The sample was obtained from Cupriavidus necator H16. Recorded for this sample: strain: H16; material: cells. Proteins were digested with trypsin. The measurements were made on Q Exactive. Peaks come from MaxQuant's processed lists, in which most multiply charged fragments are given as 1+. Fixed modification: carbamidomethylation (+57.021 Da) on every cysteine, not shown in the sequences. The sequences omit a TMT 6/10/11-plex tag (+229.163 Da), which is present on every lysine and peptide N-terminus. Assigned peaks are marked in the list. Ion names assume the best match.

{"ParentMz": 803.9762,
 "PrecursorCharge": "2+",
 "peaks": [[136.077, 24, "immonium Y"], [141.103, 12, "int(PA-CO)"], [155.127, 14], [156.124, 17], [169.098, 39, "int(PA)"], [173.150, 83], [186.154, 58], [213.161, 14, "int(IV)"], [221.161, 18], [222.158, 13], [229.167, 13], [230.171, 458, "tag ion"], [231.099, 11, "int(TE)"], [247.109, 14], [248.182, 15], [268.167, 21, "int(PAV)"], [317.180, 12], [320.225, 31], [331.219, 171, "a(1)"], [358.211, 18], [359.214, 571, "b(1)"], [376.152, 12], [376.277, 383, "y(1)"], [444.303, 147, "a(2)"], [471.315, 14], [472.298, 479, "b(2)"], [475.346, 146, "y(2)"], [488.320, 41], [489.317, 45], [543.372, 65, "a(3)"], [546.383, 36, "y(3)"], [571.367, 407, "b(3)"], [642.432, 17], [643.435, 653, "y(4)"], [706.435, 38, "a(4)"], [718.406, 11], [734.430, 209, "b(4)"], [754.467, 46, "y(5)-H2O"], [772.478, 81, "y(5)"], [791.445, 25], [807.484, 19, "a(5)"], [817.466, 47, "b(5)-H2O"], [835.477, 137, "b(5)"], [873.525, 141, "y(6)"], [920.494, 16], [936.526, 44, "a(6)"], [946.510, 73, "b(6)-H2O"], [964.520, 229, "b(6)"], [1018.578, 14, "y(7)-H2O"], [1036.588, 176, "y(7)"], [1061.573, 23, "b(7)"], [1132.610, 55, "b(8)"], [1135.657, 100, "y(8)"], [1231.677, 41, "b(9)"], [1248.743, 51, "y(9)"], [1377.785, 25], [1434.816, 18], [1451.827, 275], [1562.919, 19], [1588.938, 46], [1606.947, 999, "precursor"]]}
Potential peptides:
#1 EIVYTEPAVK | 99%
Modifications: only the fixed ones
Molecular formula: C69[13C]8H125N13[15N]2O21
Calculated monoisotopic mass: 1605.9384 Da
Precursor mass error: -0.3 ppm
Intensity explained: 88%
Backbone bonds with an ion: 9 of 9
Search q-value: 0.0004
From protein: Elongation factor P (efp, Q0K8N9)
Protein positions: 131-140
Protein's organism: Cupriavidus necator
Precursor neutral mass: 1605.938 Da